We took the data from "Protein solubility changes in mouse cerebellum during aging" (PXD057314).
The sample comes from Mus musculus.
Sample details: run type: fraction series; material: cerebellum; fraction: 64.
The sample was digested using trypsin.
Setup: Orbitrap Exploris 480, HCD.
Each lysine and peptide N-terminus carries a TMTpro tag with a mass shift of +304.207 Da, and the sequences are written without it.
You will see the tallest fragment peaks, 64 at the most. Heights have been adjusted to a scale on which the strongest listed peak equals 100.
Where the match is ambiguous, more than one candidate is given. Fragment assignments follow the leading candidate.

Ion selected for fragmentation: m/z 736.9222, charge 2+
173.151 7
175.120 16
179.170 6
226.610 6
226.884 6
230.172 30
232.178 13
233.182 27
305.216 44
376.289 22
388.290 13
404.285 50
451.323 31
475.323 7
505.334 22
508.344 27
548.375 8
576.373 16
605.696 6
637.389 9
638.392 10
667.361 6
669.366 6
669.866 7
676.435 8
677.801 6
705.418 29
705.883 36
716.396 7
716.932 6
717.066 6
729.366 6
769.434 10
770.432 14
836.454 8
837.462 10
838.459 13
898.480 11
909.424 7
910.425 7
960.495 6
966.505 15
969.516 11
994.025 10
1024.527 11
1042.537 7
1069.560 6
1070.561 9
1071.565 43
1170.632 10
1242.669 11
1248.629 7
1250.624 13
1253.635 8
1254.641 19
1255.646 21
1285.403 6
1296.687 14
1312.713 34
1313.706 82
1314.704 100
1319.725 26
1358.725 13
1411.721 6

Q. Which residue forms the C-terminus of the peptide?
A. Lysine, written K.

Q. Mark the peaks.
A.
451.323 → y(1) +K
508.344 → y(2) +G
637.389 → y(3) +E
1069.560 → y(7)
404.285 → b(1) +V
505.334 → b(2) +T
576.373 → b(3) +A
705.418 → b(4) +E
836.454 → b(5) +M
376.289 → a(1)
548.375 → a(3)
305.216 → whole tag

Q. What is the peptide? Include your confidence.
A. VTAEMEGK (confidence 0.99)

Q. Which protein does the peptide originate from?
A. Uncharacterized protein C19orf47 homolog (Q8R3Y5), residues 192 to 199; it is shared, with other genes numbering 1.

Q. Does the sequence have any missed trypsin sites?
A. None were missed.

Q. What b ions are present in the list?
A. b1, b2, b3, b4 and b5.

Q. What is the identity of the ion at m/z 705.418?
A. At m/z 705.418: b(4), corresponding to the first 4 residues (VTAE), charge 1+.